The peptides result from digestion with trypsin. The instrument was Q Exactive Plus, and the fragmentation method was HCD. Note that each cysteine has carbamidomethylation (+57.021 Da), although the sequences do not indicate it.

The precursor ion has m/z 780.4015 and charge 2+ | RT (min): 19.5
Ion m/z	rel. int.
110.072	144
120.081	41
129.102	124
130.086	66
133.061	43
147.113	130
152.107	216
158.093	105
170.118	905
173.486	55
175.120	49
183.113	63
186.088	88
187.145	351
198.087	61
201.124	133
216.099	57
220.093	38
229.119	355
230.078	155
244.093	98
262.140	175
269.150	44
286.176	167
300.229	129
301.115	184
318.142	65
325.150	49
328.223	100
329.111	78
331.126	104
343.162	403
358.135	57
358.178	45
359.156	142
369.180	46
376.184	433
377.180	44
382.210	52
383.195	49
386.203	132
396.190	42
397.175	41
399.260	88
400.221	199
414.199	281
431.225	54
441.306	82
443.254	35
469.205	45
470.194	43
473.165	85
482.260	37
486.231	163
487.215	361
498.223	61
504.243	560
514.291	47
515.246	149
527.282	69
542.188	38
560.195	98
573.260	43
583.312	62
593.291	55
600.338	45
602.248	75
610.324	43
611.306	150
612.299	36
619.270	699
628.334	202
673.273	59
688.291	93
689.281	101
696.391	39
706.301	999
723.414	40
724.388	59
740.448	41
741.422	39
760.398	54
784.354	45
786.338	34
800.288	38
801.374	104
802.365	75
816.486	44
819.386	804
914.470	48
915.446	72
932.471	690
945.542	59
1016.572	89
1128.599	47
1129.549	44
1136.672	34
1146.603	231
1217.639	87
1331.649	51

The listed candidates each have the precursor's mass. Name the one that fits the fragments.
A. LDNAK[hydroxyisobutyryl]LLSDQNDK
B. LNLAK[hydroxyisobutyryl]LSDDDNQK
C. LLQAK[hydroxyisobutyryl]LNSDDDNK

It's A: LDNAK[hydroxyisobutyryl]LLSDQNDK. The b and y ion matches total 15 for A, 3 for B and 2 for C.

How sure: 90%
Identified fragments:
| m/z | ion |
|---|---|
| 147.113 | y1 |
| 262.140 | y2 |
| 376.184 | y3 |
| 504.243 | y4 |
| 619.270 | y5 |
| 706.301 | y6 |
| 819.386 | y7 |
| 932.471 | y8 |
| 1146.603 | y9 |
| 1217.639 | y10 |
| 229.119 | b2 |
| 343.162 | b3 |
| 414.199 | b4 |
| 628.334 | b5 |
| 741.422 | b6 |
| 129.102 | y1-H2O |
| 130.086 | y1-NH3 |
| 359.156 | y3-NH3 |
| 486.231 | y4-H2O |
| 487.215 | y4-NH3 |
| 602.248 | y5-NH3 |
| 688.291 | y6-H2O |
| 689.281 | y6-NH3 |
| 801.374 | y7-H2O |
| 802.365 | y7-NH3 |
| 915.446 | y8-NH3 |
| 1128.599 | y9-H2O |
| 325.150 | b3-H2O |
| 396.190 | b4-H2O |
| 397.175 | b4-NH3 |
| 610.324 | b5-H2O |
| 611.306 | b5-NH3 |
| 724.388 | b6-NH3 |
| 201.124 | a2 |
| 386.203 | a4 |
| 600.338 | a5 |
| 158.093 | int(NA-CO) |
| 186.088 | int(NA) |
| 216.099 | int(DQ-CO) |
| 230.078 | int(DN) |
| 244.093 | int(DQ) |
| 286.176 | int(AK[hydroxyisobutyryl]) |
| 300.229 | int(K[hydroxyisobutyryl]L-CO) |
| 301.115 | int(DNA) |
| 328.223 | int(K[hydroxyisobutyryl]L) |
| 331.126 | int(SDQ) |
| 358.135 | int(DQN) |
| 399.260 | int(AK[hydroxyisobutyryl]L) |
| 400.221 | int(NAK[hydroxyisobutyryl]) |
| 441.306 | int(K[hydroxyisobutyryl]LL) |
| 473.165 | int(DQND) |
| 515.246 | int(DNAK[hydroxyisobutyryl]) |